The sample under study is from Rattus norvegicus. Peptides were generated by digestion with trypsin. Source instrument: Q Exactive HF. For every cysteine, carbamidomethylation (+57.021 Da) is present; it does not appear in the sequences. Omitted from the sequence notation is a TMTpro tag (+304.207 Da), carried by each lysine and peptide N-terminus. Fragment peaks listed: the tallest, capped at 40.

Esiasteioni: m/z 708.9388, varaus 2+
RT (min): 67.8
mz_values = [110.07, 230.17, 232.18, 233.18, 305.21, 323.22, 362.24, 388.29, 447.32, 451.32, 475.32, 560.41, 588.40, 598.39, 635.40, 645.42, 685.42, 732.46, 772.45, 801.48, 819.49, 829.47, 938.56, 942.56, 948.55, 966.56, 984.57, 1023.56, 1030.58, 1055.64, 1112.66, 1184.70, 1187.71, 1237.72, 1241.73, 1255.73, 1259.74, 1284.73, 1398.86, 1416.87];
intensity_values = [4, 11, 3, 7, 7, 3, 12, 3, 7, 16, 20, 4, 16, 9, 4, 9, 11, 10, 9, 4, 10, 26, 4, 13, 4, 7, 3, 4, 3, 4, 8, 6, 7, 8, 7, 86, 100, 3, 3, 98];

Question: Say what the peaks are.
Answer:
451.32	y1 +K
598.39	y2 +F
685.42	y3 +S
772.45	y4 +S
829.47	y5 +G
942.56	y6 +L
1055.64	y7 +L
362.24	b1 +G
475.32	b2 +L
588.40	b3 +L
645.42	b4 +G
732.46	b5 +S
819.49	b6 +S
966.56	b7 +F
801.48	b6-18
948.55	b7-18
447.32	a2
560.41	a3
938.56	a7
1416.87	parent
305.21	intact tag

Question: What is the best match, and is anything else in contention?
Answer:
#1 GLLGSSFK (prob. 99%)

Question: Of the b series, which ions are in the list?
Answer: b1, b2, b3, b4, b5, b6 and b7.

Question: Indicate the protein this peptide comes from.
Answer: Glycine cleavage system P protein (Gldc, A0A8I6AWV3), residues 511 to 518 (not unique: other genes encoding it, 1).